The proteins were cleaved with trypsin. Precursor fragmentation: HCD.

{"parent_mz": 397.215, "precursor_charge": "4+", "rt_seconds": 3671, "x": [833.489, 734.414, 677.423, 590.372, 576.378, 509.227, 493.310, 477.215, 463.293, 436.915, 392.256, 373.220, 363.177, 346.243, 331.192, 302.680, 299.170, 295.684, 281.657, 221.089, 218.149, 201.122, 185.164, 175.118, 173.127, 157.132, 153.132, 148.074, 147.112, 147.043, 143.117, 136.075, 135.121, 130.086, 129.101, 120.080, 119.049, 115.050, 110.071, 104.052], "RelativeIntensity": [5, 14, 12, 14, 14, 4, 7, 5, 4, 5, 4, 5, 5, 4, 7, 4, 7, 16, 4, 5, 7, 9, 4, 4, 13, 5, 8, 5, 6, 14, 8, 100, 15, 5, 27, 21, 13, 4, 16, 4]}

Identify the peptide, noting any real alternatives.
YGGPQHIVGSPFKAK (confidence 99%)

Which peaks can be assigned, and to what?
y1 +K (147.11) | y2 +A (218.15) | y3 +K (346.24) | y4 +F (493.31) | y5^2+ +P (295.68) | y7 +GS (734.41) | y8 +V (833.49) | y12^3+ (436.92) | b2 +YG (221.09) | y1-18 (129.10) | y1-17 (130.09) | y2-17 (201.12) | GG internal (115.05) | PQH internal (363.18) | PFK internal (373.22) | immonium H (110.07) | immonium F (120.08) | immonium Y (136.08)

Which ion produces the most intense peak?
For m/z 136.075, the assignment is immonium Y: the immonium ion of tyrosine.

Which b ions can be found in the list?
b2.

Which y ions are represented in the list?
y1, y2, y3, y4, y5, y7, y8 and y12.